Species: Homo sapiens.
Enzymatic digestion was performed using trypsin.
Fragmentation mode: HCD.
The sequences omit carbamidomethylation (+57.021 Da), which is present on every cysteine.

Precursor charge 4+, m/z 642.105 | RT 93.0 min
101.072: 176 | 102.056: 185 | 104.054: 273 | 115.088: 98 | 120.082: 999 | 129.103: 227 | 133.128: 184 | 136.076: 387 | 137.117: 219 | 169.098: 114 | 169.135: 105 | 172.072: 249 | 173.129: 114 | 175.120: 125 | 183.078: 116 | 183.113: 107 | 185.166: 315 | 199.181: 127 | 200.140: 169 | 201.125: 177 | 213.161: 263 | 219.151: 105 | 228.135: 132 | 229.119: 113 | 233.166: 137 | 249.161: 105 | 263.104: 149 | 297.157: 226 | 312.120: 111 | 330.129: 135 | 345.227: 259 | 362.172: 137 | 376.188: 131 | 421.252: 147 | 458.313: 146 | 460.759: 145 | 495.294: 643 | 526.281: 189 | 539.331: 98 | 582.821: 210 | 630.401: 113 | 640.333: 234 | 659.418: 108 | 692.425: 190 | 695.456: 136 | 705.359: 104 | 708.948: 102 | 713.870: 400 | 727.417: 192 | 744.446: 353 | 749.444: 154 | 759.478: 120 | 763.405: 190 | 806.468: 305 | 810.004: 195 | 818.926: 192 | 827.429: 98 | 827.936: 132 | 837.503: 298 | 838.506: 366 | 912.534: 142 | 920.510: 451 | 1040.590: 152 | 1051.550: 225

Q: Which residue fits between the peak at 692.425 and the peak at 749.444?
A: The match is glycine (G): gap 57.019, residue mass 57.021.

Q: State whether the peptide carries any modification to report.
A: Nope.

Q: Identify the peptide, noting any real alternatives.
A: FKQLLNPAQVFDLMNGGPHLGLR
How sure: secure, 99%
Alternative assignments: none found

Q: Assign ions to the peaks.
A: 101.072 immonium Q, 104.054 immonium M, 120.082 immonium F, 169.098 internal PA, 172.072 internal NG, 175.120 y1, 200.140 internal LN-CO, 201.125 internal DL-CO, 228.135 internal LN, 229.119 internal DL, 263.104 internal FD, 297.157 internal PAQ, 345.227 y3, 362.172 internal VFD, 376.188 internal FDL, 421.252 b7++, 458.313 y4, 460.759 y9++, 526.281 y10++, 582.821 y11++, 630.401 b5, 640.333 y12++, 692.425 y6, 705.359 y13-NH3++, 713.870 y13++, 727.417 b6-NH3, 744.446 b6, 749.444 y7, 763.405 y14++, 806.468 y8, 818.926 y15-NH3++, 827.429 y15++, 827.936 y15++ iso1, 912.534 b8, 920.510 y9, 1040.590 b9, 1051.550 y10

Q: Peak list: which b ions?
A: b5, b6, b7, b8 and b9.